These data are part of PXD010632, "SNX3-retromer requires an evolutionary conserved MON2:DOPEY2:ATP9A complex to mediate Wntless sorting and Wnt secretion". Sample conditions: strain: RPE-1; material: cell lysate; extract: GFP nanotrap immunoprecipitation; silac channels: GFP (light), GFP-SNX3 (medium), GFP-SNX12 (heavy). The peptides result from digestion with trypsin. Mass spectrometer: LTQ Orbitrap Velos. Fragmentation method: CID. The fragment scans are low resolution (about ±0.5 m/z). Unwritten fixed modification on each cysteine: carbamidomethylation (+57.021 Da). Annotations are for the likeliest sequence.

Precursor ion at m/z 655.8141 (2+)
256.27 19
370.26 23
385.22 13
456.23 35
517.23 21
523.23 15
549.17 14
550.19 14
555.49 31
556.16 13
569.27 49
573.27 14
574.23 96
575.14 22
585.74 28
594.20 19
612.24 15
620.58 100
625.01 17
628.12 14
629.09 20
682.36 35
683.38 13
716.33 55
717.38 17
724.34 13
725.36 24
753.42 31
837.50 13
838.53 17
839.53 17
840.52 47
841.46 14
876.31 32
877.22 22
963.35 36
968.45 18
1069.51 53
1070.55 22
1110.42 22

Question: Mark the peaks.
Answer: {"370.26": "y3 +GQR(+10)", "517.23": "y4 +F", "574.23": "y5 +G", "716.33": "y7 +AA", "876.31": "y8 +C", "963.35": "y9 +S", "1110.42": "y10 +F", "556.16": "y5-H2O or y10 2+", "575.14": "y5 isotope", "717.38": "y7 isotope", "877.22": "y8 isotope"}

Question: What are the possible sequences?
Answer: VTFSCAAGFGQR(+10)
Probability correct: 99%